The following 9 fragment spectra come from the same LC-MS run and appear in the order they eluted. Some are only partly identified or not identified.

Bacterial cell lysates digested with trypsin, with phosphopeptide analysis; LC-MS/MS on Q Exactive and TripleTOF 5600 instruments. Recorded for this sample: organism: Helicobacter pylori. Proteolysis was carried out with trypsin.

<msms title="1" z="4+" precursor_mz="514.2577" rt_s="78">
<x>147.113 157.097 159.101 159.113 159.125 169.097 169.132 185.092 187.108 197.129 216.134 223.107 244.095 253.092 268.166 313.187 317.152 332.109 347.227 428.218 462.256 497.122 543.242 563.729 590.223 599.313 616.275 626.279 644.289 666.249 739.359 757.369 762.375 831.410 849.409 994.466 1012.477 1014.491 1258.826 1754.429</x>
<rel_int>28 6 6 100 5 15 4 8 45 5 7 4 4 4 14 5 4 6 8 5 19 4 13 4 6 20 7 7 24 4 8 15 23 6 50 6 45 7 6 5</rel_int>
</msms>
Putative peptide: VSVPSKDDTIYSYHDSIK (0.90)
Monoisotopic mass: 2053.0004 Da
Error: +0.6 ppm
Peaks accounted for:
147.113,y1
157.097,internal PS-CO
159.113,a2
169.097,b2-H2O
169.132,internal VP-CO
185.092,internal PS
187.108,b2
197.129,internal VP
216.134,internal SK
253.092,internal HD
268.166,b3-H2O
313.187,internal PSK
332.109,internal DDT
347.227,y3
462.256,y4
543.242,internal PSKDD
599.313,y5
644.289,internal PSKDDT
762.375,y6
849.409,y7
994.466,y8-H2O
1012.477,y8

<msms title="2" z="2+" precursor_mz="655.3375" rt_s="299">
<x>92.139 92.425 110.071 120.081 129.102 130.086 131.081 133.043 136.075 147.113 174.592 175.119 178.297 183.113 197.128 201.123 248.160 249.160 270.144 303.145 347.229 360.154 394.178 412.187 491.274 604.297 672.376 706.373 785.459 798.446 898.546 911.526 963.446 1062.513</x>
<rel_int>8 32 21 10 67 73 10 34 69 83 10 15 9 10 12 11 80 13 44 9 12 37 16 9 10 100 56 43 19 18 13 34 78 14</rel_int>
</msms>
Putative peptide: YRFHPFDVTK (0.90)
Monoisotopic mass: 1308.6615 Da
Error: -0.8 ppm
Protein match: Catalase (katA, P77872)
Peaks accounted for:
110.071,Imm-H
120.081,Imm-F
129.102,y1-H2O
130.086,y1-NH3
136.075,Imm-Y
147.113,y1
183.113,internal VT-H2O
201.123,internal VT
248.160,y2
303.145,b2-NH3
347.229,y3
360.154,internal PFD
604.297,b4
706.373,y6
963.446,b7
1062.513,b8

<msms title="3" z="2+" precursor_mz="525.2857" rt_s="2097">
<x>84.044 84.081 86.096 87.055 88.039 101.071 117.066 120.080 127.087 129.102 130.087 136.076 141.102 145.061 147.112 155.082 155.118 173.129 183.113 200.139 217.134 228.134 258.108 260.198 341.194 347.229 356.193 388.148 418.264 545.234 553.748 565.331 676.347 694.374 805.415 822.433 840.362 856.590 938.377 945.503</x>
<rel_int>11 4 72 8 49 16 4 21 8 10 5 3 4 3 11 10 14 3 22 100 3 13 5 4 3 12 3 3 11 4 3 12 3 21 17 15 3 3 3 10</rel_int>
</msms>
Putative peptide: NLQEFASLK (0.99)
Monoisotopic mass: 1048.5553 Da
Error: +1.5 ppm
Protein match: Acetyl-coenzyme A carboxylase carboxyl transferase subunit alpha (accA, O25283)
Peaks accounted for:
84.044,Imm-E-H2O
84.081,Imm-K-NH3
86.096,Imm-L/I
87.055,a1
101.071,Imm-Q
120.080,Imm-F
129.102,y1-H2O
130.087,y1-NH3
147.112,y1
200.139,a2
228.134,b2
258.108,internal QE
260.198,y2
347.229,y3
356.193,b3
418.264,y4
565.331,y5
694.374,y6
805.415,y7-NH3
822.433,y7

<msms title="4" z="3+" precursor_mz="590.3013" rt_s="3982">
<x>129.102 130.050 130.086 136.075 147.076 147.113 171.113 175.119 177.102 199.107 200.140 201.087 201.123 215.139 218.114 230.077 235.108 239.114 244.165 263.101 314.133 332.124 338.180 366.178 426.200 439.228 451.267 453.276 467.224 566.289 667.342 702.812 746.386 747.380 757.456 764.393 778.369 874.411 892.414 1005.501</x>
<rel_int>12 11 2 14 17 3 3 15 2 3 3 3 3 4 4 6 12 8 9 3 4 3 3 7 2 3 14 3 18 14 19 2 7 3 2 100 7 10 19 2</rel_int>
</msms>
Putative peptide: IDHTPVDNLPTDLYR (0.99)
Monoisotopic mass: 1767.8792 Da
Error: +1.6 ppm
Protein match: Ribonuclease J (rnj, P56185)
Peaks accounted for:
136.075,Imm-Y
171.113,internal TP-CO
175.119,y1
199.107,internal TP
201.123,a2
230.077,internal DN
239.114,internal HT
314.133,internal PTD
338.180,y2
366.178,b3
426.200,internal PVDN
439.228,a4
451.267,y3
467.224,b4
566.289,y4
667.342,y5
746.386,y6-H2O
764.393,y6
778.369,b7
874.411,b8-H2O
892.414,b8
1005.501,b9

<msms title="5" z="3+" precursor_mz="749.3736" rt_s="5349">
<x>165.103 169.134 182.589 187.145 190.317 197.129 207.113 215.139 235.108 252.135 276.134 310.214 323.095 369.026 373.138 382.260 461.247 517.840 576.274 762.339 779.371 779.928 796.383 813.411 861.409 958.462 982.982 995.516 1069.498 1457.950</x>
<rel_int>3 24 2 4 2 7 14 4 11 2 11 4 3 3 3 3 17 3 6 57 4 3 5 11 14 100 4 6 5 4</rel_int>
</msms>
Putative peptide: ITLENNQLSFQPVGEDAQSR (0.90)
Monoisotopic mass: 2245.0975 Da
Error: +0.7 ppm
Protein match: Large ribosomal subunit protein uL6 (rplF, P56034)
Peaks accounted for:
187.145,a2
197.129,b2-H2O
207.113,internal SF-CO
215.139,b2
235.108,internal SF
276.134,internal FQ
310.214,b3-H2O
373.138,internal GEDA
461.247,y4
576.274,y5
762.339,y7
796.383,b7-NH3
813.411,b7
861.409,y8
958.462,y9
995.516,b9-H2O
1069.498,y10-NH3

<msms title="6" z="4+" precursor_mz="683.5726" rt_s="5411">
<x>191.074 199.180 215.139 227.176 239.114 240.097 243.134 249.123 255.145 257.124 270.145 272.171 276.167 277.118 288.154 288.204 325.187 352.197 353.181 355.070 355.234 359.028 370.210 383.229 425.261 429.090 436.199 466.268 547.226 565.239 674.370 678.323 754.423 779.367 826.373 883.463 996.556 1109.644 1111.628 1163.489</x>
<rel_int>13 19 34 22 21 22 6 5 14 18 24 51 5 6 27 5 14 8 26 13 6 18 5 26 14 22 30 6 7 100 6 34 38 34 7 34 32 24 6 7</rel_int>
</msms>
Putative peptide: SVTLINNENNERYEFETIEC(cam)TR (0.90)
Monoisotopic mass: 2730.2555 Da
Error: +2.1 ppm
Peaks accounted for:
270.145,b3-H2O
276.167,y2
288.154,b3
383.229,b4-H2O
436.199,y3
547.226,y4-H2O
565.239,y4
678.323,y5
779.367,y6
Likely co-fragmented peptide: QQILESLEHLR (2+), giving b2 257.124, y2 288.204, b3 370.210, y3 425.261, y6 754.423, y7 883.463

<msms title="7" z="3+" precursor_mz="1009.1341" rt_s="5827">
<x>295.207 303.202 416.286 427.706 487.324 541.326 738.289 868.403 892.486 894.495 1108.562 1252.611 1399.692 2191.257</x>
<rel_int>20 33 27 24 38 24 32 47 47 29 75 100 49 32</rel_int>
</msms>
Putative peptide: ENHM(ox)QVLLEGNTDEFGSSEYNQALGVK (0.90)
Monoisotopic mass: 3024.3771 Da
Error: +1.1 ppm
Peaks accounted for:
303.202,y3
416.286,y4
487.324,y5
738.289,b6-NH3
868.403,b7
892.486,y8
1108.562,y10
1252.611,y12
1399.692,y13

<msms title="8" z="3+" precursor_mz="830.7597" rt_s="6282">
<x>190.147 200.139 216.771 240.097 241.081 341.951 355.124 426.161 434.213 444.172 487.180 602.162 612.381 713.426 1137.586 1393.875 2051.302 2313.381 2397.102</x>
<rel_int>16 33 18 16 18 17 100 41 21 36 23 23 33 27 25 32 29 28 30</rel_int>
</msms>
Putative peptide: EENAIQQENAIIDAHTTPLINR (0.60); alternatively none of these (0.40)
Peaks accounted for:
241.081,b2-H2O
355.124,b3-H2O
426.161,b4-H2O
444.172,b4
612.381,y5
713.426,y6
1137.586,y10

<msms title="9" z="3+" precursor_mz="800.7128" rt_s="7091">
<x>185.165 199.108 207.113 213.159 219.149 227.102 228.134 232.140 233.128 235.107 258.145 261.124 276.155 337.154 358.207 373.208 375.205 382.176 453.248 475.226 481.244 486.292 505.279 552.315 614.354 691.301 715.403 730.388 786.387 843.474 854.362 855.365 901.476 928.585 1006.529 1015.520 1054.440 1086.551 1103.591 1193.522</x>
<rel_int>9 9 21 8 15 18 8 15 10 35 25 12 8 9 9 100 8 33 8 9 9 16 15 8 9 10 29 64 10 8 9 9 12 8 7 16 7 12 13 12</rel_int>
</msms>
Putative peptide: YAFVQYNNENAANWTQIPEK (0.99)
Monoisotopic mass: 2399.1182 Da
Error: -0.7 ppm
Protein match: TonB-dependent receptor family protein (F7218_02790, A0A7K1NZE2)
Peaks accounted for:
199.108,internal PE-CO
207.113,a2
227.102,internal PE
228.134,internal VQ
235.107,b2
258.145,y2-H2O
276.155,y2
358.207,y6^2
373.208,y3
375.205,internal FVQ
382.176,b3
453.248,a4
481.244,b4
486.292,y4
614.354,y5
715.403,y6
901.476,y7
1015.520,y8
1086.551,y9